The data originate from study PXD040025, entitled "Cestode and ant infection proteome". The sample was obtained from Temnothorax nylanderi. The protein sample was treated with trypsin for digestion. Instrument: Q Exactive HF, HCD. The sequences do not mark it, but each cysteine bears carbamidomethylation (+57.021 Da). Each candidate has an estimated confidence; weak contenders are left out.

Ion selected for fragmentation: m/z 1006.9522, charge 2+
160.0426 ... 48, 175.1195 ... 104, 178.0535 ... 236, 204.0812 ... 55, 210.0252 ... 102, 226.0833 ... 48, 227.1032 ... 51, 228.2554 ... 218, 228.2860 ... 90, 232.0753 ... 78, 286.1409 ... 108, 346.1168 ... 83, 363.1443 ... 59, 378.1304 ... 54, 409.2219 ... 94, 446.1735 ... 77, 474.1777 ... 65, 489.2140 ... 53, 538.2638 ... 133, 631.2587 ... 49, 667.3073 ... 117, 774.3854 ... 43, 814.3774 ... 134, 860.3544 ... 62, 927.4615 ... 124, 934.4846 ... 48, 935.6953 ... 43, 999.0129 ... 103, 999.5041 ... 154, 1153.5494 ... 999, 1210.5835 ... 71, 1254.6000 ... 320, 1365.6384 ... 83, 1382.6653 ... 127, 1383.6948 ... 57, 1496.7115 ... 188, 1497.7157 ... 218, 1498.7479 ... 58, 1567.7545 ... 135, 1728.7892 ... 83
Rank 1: DGICANQTPELFEESFR
Estimated confidence: 0.99
Calculated mass: 2011.8946 Da
Intensity explained: 68%
Backbone bonds with an ion: 12 of 16
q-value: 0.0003
Neutral mass: 2011.890 Da
Residues whose order the peaks leave open: D1-I3, P9-E10, S15-F16
What each peak is: 175.1195 [y(1)], 204.0812 [internal CA-CO], 227.1032 [internal PE], 232.0753 [internal CA], 286.1409 [b(3)], 346.1168 [internal CAN], 409.2219 [y(3)], 446.1735 [b(4)], 474.1777 [internal CANQ], 538.2638 [y(4)], 631.2587 [b(6)], 667.3073 [y(5)], 814.3774 [y(6)], 860.3544 [b(8)], 927.4615 [y(7)], 1153.5494 [y(9)], 1254.6000 [y(10)], 1365.6384 [y(11)-NH3], 1382.6653 [y(11)], 1496.7115 [y(12)], 1497.7157 [y(12) 13C], 1567.7545 [y(13)]